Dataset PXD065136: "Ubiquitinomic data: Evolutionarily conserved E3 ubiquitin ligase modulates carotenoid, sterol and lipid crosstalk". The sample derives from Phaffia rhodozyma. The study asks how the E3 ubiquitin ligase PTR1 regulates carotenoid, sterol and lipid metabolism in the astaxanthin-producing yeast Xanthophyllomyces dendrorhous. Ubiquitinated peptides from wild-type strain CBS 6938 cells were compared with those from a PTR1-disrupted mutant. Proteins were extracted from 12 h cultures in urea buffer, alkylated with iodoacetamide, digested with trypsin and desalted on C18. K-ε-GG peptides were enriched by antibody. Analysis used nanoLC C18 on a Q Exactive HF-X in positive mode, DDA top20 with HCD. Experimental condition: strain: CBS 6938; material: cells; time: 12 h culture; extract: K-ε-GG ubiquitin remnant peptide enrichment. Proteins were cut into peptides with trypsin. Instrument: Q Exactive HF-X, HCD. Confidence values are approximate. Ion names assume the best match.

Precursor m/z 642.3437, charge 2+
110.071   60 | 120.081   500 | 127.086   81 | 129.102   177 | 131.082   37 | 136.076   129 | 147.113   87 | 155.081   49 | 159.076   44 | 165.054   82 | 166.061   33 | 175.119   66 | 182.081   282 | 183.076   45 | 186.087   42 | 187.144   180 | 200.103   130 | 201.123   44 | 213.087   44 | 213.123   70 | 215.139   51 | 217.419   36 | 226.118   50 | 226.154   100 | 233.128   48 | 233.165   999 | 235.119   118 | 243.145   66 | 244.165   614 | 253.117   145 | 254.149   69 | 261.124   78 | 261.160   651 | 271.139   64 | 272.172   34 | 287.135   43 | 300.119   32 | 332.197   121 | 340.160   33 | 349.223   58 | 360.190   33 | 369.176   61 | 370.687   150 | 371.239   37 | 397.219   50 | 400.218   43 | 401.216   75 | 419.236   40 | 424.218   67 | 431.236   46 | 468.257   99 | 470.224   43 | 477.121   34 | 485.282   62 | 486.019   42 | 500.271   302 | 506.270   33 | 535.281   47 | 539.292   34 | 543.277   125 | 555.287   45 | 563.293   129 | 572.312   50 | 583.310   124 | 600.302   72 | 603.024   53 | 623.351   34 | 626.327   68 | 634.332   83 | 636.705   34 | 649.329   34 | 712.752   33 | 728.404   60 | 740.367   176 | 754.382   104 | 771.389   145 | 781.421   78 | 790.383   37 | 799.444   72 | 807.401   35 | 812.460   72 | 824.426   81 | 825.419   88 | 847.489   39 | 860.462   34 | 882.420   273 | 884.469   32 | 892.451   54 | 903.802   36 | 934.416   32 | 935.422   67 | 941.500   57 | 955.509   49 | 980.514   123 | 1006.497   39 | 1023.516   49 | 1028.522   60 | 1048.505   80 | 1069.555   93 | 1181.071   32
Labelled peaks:
y1 +R: 175.119
y2 +P: 272.172
y3 +F: 419.236
y4 +S: 506.270
y5 +Q: 634.332
y6 +H: 771.389
y7 +L: 884.469
y8 +A: 955.509
y9 +N: 1069.555
y9++: 535.281
b2 +TI: 215.139
b4 +NA: 400.218
b10++: 555.287
y10-NH3++: 583.310
b8-H2O++: 424.218
a2: 187.144
Imm-H: 110.071
Imm-F: 120.081
Interpretation: TINALHQSFPR
Estimated probability: 0.99
Modifications: none
Mass error: -4.2 ppm
Intensity explained: 17%
Protein: Predicted importin 9 (A0A0F7SGH0)
Residues: 267-277
Protein's organism: Phaffia rhodozyma
Order not fixed by the main ion series: T1-I2